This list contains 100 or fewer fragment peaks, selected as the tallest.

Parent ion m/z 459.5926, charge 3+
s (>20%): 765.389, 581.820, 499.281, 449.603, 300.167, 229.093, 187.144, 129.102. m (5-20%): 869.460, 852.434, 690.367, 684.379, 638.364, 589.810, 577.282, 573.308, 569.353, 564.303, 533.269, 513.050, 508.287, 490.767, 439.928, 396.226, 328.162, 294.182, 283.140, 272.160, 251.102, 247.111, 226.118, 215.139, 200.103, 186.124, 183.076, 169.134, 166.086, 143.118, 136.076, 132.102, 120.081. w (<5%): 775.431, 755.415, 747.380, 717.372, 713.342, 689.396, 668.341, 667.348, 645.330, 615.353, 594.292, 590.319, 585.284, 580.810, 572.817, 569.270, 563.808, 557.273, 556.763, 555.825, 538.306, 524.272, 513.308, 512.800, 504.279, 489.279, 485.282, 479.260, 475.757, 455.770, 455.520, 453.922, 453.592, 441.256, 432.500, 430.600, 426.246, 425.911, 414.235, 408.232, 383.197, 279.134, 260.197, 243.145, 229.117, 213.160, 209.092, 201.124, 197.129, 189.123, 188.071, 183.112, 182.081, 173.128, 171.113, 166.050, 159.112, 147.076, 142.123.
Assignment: TIGNRLKDANKF
Chance of being right: 0.99
Elemental formula: C60H101N19O18
Monoisotopic mass: 1375.7572 Da
Share of listed intensity explained: 31%
Backbone bonds with an ion: 8 of 11
Protein: Probable proline--tRNA ligase, mitochondrial (PARS2, Q7L3T8)
Stretches of unproven order: N4-K7
What each peak is: 120.081 -> imm F | 166.086 -> y1 | 187.144 -> a2 | 197.129 -> b2-H2O | 215.139 -> b2 | 272.160 -> b3 | 294.182 -> y2 | 408.232 -> y3 | 425.911 -> y11^3+ | 441.256 -> int(IGNR) | 453.592 -> prec-H2O^3+ | 453.922 -> prec-NH3^3+ | 479.260 -> y4 | 485.282 -> b9^2+ | 572.817 -> y10-H2O^2+ | 573.308 -> y10-NH3^2+ | 581.820 -> y10^2+ | 594.292 -> y5 | 638.364 -> y11^2+

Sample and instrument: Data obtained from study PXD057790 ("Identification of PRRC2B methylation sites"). This sample is of Homo sapiens origin. The sample: strain: HEK 293T; extract: chymotrypsin digest. Proteolytic enzyme: chymotrypsin. Note that the data were acquired on Q Exactive with HCD fragmentation.